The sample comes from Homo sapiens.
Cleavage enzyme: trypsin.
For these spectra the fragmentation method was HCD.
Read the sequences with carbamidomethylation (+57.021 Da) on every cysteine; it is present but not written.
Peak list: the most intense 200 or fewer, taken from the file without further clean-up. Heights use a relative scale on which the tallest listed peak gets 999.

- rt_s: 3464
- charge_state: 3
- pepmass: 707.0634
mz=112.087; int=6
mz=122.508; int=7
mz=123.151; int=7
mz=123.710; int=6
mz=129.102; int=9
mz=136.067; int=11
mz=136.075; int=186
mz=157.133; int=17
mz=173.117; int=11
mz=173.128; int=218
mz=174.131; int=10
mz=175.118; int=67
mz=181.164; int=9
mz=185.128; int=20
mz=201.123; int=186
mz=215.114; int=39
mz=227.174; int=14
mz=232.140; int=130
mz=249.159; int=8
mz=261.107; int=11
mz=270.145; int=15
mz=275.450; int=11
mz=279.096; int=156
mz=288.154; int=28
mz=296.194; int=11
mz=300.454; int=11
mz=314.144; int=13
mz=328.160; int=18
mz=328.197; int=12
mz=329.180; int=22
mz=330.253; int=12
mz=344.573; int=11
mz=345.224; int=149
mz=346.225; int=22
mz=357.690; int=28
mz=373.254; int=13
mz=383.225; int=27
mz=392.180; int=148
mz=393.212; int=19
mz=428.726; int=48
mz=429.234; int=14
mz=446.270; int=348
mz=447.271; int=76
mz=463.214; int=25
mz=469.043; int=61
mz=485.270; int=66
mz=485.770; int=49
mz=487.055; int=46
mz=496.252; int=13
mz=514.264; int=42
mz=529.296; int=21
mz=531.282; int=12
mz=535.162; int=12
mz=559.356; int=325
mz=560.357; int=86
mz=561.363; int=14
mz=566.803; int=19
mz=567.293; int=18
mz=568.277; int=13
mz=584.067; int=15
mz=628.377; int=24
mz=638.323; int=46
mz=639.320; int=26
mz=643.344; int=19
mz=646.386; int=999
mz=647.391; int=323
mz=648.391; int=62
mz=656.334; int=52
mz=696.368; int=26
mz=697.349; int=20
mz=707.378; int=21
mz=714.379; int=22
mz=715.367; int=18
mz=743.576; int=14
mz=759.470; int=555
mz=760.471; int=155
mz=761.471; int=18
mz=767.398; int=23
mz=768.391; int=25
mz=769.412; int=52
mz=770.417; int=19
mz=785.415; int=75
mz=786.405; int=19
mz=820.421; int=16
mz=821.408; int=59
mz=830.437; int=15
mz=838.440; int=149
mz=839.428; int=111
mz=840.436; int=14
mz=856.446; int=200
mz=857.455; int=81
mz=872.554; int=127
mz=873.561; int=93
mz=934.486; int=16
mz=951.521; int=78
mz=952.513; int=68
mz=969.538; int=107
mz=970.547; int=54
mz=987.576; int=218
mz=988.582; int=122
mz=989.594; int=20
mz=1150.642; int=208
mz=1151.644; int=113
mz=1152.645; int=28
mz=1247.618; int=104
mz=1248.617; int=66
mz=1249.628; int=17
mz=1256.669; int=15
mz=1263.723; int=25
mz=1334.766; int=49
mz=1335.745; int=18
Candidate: TVSLQNAAAIYDLLSITLGR
Certainty: very high
Modified residues: none | Chemical formula: C94H159N25O30 | From protein: Tetratricopeptide repeat protein 7A (TTC7A, Q9ULT0) | Observed mass: 2118.168 Da | Order taken from the database: T1-V2, L4-Q5
Fragment ions:
ion	m/z
y1	175.118
y2	232.140
y3	345.224
y3++	173.117
y4	446.270
y5	559.356
y6	646.386
y7	759.470
y8	872.554
y9	987.576
y10	1150.642
y11	1263.723
y12	1334.766
b2	201.123
b3	288.154
b5	529.296
b6	643.344
b7	714.379
b8	785.415
b9	856.446
b10	969.538
b12	1247.618
y2-NH3	215.114
y3-NH3	328.197
y6-H2O	628.377
b3-H2O	270.145
b4-H2O	383.225
b7-H2O	696.368
b7-NH3	697.349
b8-H2O	767.398
b8-NH3	768.391
b9-H2O	838.440
b9-NH3	839.428
b10-H2O	951.521
a2	173.128
int(AI-CO)	157.133
int(AI)	185.128
int(LL)	227.174
int(YD)	279.096
int(QNA)	314.144
int(NAAA)	328.160
int(SLQ)	329.180
int(IYD)	392.180
int(DLLS)	429.234
Imm-R-NH3	112.087
Imm-Y	136.075
a2 13C	174.131
y3 13C	346.225
y4 13C	447.271
y5 13C	560.357
y5 13C2	561.363
y6 13C	647.391
y6 13C2	648.391
y7 13C	760.471
y7 13C2	761.471
b9-NH3 13C	840.436
b9 13C	857.455
y8 13C	873.561
b10 13C	970.547
y9 13C	988.582
y9 13C2	989.594
y10 13C	1151.644
y10 13C2	1152.645
b12 13C	1248.617
b12 13C2	1249.628